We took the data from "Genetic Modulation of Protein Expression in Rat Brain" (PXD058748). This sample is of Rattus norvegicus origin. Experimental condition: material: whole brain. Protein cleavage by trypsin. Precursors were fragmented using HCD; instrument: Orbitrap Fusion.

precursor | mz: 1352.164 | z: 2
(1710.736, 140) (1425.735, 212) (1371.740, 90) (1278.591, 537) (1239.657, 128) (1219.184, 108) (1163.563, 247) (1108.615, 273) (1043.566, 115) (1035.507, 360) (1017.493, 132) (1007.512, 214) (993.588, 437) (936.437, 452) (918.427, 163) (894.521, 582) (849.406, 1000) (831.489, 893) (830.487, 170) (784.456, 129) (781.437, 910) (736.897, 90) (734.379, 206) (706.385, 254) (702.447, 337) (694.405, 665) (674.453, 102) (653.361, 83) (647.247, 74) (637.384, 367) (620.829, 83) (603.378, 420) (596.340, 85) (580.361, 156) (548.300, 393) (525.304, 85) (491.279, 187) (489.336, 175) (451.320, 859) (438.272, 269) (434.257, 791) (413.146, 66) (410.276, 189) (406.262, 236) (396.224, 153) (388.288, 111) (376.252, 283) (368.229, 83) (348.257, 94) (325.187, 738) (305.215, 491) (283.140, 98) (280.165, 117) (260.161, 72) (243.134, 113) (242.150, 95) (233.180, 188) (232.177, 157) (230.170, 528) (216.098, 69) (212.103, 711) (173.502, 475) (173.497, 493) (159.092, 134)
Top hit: [TMTpro]-EGGWDSVQDWMDVLSGGEK[TMTpro]
Match probability: 0.99
Mods: a TMTpro tag on the N-terminus and a TMTpro tag on K19 | Calculated mass: 2702.3143 Da | Backbone bonds with an ion: 18 of 18 | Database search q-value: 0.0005
Fragment matches: Imm-W (159.092), tag ion (305.215), a1 (406.262), b1 (434.257), y1 (451.320), b2 (491.279), b3 (548.300), y2 (580.361), y3 (637.384), y4 (694.405), a4 (706.385), b4 (734.379), y5 (781.437), b5 (849.406), y6 (894.521), b6-H2O (918.427), b6 (936.437), y7 (993.588), a7 (1007.512), b7-H2O (1017.493), b7 (1035.507), y8 (1108.615), b8 (1163.563), y9 (1239.657), b9 (1278.591), y10 (1425.735), b12 (1710.736)